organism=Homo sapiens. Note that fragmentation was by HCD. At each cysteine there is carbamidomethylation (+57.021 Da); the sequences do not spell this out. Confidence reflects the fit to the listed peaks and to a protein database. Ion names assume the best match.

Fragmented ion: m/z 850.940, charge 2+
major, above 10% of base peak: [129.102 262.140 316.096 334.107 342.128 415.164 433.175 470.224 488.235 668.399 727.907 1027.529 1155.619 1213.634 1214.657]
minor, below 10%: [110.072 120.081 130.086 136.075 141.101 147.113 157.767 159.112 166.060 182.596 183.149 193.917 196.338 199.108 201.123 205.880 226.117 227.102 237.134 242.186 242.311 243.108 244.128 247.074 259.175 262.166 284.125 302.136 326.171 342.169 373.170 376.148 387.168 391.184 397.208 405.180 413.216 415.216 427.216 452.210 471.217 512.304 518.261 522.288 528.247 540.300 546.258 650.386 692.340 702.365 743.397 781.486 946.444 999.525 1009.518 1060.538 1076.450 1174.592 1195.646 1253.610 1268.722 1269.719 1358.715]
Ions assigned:
| m/z | ion |
|---|---|
| 147.113 | y1+ |
| 262.140 | y2+ |
| 391.184 | y3+ |
| 488.235 | y4+ |
| 702.365 | y6+ |
| 1027.529 | y9+ |
| 1155.619 | y10+ |
| 727.907 | y13++ |
| 247.074 | b2+ |
| 334.107 | b3+ |
| 433.175 | b4+ |
| 546.258 | b5+ |
| 999.525 | b9+ |
| 129.102 | y1-H2O+ |
| 130.086 | y1-NH3+ |
| 244.128 | y2-H2O+ |
| 373.170 | y3-H2O+ |
| 470.224 | y4-H2O+ |
| 1009.518 | y9-H2O+ |
| 316.096 | b3-H2O+ |
| 415.164 | b4-H2O+ |
| 528.247 | b5-H2O+ |
| 1195.646 | b11-H2O+ |
| 405.180 | a4+ |
| 518.261 | a5+ |
| 199.108 | int PE-CO |
| 227.102 | int PE |
| 242.186 | int IK |
| 284.125 | int DSV-H2O |
| 302.136 | int DSV |
| 326.171 | int PLD |
| 342.128 | int PED |
| 415.216 | int DSVI |
| 427.216 | int PLDT |
| 540.300 | int PLDTI |
Peptide matches:
#1 MDSVIKPLDTIPEDK (high)
Elemental formula: C74H125N17O26S; Explained intensity: 74%; Protein: Cyclin-dependent kinase 14 (CDK14, O94921); Position in protein: 55-69; Residues the ladder does not order: M1-D2, P7-D9, T10-I11